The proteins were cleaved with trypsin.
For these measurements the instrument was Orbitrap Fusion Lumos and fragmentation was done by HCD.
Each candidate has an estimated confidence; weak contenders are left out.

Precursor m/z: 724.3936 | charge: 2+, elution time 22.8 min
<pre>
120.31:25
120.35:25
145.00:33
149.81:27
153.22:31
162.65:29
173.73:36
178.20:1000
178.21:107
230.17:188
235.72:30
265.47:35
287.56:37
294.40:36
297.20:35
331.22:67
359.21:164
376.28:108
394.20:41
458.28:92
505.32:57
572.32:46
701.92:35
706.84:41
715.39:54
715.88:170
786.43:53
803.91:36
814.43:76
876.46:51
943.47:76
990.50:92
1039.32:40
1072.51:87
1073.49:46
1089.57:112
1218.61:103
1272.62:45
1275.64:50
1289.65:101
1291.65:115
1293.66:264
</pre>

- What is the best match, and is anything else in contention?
  [TMT6plex]-EVNNQEEK[TMT6plex] - 99%

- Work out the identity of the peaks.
  230.17 tag ion
331.22 a(1)
359.21 b(1)
376.28 y(1)
458.28 b(2)
505.32 y(2)
572.32 b(3)
715.39 p-H2O 2+
715.88 p-NH3 2+
786.43 a(5)
814.43 b(5)
876.46 y(5)
943.47 b(6)
990.50 y(6)
1072.51 b(7)
1089.57 y(7)

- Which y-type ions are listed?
  y1, y2, y5, y6 and y7.

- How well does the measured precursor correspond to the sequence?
  Calculated m/z: 724.3933; error: +0.4 ppm.